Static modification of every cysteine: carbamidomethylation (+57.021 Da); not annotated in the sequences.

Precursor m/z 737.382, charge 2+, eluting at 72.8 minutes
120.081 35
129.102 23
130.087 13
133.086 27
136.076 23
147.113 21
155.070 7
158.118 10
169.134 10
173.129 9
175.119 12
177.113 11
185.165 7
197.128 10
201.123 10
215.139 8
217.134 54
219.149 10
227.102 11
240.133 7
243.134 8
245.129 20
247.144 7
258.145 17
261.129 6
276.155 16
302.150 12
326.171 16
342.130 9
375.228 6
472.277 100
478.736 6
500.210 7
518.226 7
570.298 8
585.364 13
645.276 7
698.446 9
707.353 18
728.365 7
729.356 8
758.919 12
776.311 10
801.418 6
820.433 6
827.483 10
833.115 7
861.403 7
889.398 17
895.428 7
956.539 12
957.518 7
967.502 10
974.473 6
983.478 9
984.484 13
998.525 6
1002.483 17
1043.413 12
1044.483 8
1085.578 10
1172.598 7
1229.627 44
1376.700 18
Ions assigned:
y1: 147.113
y2: 276.155
y3: 375.228
y4: 472.277
y5: 585.364
y6: 698.446
y7: 827.483
y8: 956.539
y9: 1085.578
y10: 1172.598
y11: 1229.627
y12: 1376.700
b2: 245.129
b3: 302.150
b5: 518.226
b7: 776.311
b8: 889.398
b9: 1002.483
y1-H2O: 129.102
y1-NH3: 130.087
y2-H2O: 258.145
b5-H2O: 500.210
b9-H2O: 984.484
a2: 217.134
a8: 861.403
prec-H2O²⁺: 728.365
internal PV-CO: 169.134
internal PV: 197.128
internal Q(deam)L-CO: 215.139
internal Q(deam)L: 243.134
internal PVE: 326.171
Imm-F: 120.081
Peptide call: PFGSEEQ(deam)LLPVEK
Estimated probability: 99%
Not ruled out: nothing close
PTMs: deamidation on Q7
Share of listed intensity explained: 65%
Protein match: U5 small nuclear ribonucleoprotein 200 kDa helicase (SNRNP200, O75643)
Observed mass: 1472.749 Da
Order not shown by the fragments: none

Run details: The biological material was derived from Homo sapiens. Method-development study that tests isoelectric focusing of peptides on immobilized pH gradient (IPG) strips as a first fractionation dimension for deep shotgun proteomics of HEK293 cells. Different strip types, strip cutting schemes (e.g. 6 versus 24 pieces), peptide loads (25 µg, 250 µg, 1 mg) and elution steps were compared, with unfractionated digests as reference. Experimental condition: run type: fraction series; strain: HEK293; material: cells; dose: 25 µg peptide; fraction: 02. The proteins underwent trypsin digestion. The spectra were recorded with HCD fragmentation.